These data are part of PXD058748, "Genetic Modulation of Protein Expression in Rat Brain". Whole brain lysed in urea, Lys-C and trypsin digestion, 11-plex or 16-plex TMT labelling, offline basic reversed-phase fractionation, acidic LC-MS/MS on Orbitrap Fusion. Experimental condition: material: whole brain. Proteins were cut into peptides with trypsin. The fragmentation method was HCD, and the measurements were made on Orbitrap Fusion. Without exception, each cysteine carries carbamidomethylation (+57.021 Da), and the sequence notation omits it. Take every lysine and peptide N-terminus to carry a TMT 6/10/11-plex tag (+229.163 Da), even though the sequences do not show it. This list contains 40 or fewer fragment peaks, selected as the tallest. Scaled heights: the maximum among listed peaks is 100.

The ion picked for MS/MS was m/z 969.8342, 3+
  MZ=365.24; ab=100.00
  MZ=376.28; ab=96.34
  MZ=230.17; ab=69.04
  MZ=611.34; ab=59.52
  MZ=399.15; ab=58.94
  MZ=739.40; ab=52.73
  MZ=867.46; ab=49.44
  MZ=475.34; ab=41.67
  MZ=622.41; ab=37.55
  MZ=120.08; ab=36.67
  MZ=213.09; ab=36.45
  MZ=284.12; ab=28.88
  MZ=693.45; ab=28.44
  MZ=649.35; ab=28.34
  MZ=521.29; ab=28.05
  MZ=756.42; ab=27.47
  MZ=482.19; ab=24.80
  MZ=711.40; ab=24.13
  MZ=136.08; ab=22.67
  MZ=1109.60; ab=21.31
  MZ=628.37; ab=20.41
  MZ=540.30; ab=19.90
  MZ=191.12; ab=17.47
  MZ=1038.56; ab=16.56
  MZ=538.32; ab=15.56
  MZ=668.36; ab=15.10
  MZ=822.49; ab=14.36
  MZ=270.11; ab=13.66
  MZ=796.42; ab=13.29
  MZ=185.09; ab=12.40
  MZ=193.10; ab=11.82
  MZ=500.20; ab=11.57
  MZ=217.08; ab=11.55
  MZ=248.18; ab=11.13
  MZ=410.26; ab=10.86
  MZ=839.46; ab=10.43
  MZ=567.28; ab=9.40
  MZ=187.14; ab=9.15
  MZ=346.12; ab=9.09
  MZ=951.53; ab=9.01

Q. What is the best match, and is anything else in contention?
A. AFYQQPDADTIGYVASEEAFVK
Estimated confidence: secure
Runners-up: nothing close

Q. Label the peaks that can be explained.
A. 120.08 = immonium F, 136.08 = immonium Y, 185.09 = PD-CO internal, 213.09 = PD internal, 217.08 = DT internal, 230.17 = tag ion, 284.12 = PDA internal, 346.12 = SEE internal, 376.28 = y1, 399.15 = PDAD internal, 475.34 = y2, 500.20 = PDADT internal, 611.34 = b3, 622.41 = y3, 693.45 = y4, 711.40 = a4, 739.40 = b4, 822.49 = y5, 839.46 = a5, 867.46 = b5, 951.53 = y6, 1038.56 = y7, 1109.60 = y8

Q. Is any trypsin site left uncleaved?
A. None present.

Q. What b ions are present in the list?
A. b3, b4 and b5.